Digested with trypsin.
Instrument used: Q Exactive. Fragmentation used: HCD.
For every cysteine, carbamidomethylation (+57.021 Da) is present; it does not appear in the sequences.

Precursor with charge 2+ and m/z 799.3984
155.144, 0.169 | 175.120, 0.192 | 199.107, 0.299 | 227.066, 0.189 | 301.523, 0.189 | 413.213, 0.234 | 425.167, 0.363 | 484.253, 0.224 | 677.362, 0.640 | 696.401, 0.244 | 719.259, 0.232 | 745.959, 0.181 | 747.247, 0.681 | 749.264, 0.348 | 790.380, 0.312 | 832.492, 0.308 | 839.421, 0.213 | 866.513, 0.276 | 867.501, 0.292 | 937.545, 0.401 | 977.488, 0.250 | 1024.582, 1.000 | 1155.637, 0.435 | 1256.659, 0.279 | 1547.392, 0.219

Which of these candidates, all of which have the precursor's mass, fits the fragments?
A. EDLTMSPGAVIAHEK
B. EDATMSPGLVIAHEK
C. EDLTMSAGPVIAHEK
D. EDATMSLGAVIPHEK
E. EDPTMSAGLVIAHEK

E, sequence EDPTMSAGLVIAHEK. How many b and y ions does each candidate match? 4 for A, 5 for B, 4 for C, 2 for D and 9 for E.

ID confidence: 99%
Peak annotations:
1024.58  y10
677.36  y13^2
1155.64  y11
937.55  y9
425.17  b4-18
790.38  prec-18^2
199.11  internal PT
1256.66  y12
866.51  y8
696.40  y6
413.21  y3
484.25  y4
227.07  b2-18